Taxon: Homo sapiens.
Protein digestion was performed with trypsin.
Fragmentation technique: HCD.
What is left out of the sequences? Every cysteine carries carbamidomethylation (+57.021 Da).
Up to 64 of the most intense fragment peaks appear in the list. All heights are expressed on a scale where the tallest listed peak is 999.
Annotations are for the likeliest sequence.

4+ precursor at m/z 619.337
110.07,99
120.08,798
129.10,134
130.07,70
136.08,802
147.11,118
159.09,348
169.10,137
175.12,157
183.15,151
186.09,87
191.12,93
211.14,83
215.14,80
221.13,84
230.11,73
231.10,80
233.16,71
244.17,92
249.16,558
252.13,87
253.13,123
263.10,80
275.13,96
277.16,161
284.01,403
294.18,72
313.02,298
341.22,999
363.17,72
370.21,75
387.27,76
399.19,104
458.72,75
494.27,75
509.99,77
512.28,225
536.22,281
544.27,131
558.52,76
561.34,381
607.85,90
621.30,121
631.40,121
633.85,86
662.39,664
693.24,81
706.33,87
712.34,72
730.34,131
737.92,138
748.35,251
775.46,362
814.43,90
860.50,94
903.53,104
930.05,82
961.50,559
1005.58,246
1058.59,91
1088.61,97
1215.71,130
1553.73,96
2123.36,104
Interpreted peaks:
175.12 → y1 +R
387.27 → y3 +IV
561.34 → y5 +SS
662.39 → y6 +T
775.46 → y7 +L
903.53 → y8 +Q
607.85 → y11^2 +PIT
275.13 → b2 +HH
748.35 → b6
458.72 → b8^2 +PA
494.27 → y9-17^2
544.27 → b5-18
730.34 → b6-18
621.30 → b11-18^2
399.19 → int(PATE)
512.28 → int(PATEL)
110.07 → Imm-H
159.09 → Imm-W
Candidate sequences:
1. HHSVTWPATELPITQLTSSIVR via the M+1 peak	90%
Modified residues: none
Calculated monoisotopic mass: 2472.3125 Da
Matched intensity: 29%
Neutral mass: 2473.319 Da (M+1 peak)